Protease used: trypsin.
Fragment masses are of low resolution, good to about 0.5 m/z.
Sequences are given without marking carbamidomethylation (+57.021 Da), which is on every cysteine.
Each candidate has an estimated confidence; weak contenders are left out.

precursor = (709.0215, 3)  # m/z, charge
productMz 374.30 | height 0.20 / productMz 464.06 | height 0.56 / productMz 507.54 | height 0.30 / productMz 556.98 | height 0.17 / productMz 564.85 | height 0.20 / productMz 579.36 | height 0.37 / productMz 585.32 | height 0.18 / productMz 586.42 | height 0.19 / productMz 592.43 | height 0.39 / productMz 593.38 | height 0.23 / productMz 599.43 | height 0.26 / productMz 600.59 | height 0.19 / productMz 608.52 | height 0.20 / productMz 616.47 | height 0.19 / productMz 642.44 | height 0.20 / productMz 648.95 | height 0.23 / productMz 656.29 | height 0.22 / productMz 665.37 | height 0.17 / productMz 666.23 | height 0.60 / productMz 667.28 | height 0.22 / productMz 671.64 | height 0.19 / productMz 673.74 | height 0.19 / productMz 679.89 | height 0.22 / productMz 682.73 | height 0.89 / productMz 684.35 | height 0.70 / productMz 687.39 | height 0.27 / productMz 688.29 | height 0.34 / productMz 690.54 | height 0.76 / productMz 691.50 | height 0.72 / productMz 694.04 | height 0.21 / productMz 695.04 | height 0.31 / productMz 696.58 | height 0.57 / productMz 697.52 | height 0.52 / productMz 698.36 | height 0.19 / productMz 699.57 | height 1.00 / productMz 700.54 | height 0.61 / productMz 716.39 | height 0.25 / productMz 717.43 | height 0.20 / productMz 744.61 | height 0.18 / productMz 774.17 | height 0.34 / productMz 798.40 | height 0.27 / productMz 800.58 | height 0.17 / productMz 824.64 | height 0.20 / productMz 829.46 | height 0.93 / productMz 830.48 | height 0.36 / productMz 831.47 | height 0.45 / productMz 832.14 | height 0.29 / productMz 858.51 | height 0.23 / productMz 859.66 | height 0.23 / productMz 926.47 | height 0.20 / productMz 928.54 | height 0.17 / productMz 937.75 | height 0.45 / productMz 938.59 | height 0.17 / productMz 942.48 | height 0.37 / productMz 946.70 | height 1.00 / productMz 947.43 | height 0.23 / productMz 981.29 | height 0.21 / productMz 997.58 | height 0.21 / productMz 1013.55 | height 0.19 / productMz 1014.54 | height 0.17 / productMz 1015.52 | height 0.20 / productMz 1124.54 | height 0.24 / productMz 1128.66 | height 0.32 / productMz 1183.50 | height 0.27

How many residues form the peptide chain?
Number of residues: 19.

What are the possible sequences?
ERVEAVNQADAIIHDTESK
Assignment confidence: 0.99

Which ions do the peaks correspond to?
464.06 y4+ or b8++; 507.54 y9++; 556.98 b10++; 564.85 y10++; 579.36 y5+; 585.32 b5+; 592.43 b11++; 648.95 b12++; 684.35 b6+; 716.39 y6+; 774.17 b14++; 798.40 b7+; 829.46 y7+; 830.48 y7+ M+1; 831.47 b15++; 926.47 b8+; 942.48 y8+; 946.70 b17++; 997.58 b9+; 1013.55 y9+; 1128.66 y10+; 1183.50 b11+